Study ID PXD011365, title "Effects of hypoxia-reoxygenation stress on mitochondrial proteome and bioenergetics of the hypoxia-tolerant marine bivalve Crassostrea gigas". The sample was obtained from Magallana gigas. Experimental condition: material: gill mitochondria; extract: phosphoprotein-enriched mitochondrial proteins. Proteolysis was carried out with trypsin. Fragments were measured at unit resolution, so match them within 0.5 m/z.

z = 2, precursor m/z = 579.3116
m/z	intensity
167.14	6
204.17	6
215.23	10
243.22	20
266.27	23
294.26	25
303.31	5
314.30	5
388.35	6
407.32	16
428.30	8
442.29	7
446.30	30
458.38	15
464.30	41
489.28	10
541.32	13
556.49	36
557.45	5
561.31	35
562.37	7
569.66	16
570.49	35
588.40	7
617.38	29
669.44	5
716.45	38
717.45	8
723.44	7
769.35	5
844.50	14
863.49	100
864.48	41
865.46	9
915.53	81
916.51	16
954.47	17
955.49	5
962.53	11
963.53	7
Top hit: IEAQVQDAVGK
Estimated confidence: 0.99
PTMs: none; Formula: C49H84N14O18; Error: -0.1 ppm; Cleavages seen: 7 of 10; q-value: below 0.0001; Neutral mass: 1156.609 Da; Stretches of unproven order: I1-E2, D7-A8, G10-K11
Fragment annotation:
204.17  y2
303.31  y3
489.28  y5
617.38  y6
716.45  y7
844.50  y8
915.53  y9
458.38  y9++
243.22  b2
314.30  b3
442.29  b4
541.32  b5
669.44  b6
954.47  b9
215.23  a2
570.49  precursor-H2O++
717.45  y7 isotope
916.51  y9 isotope
955.49  b9 isotope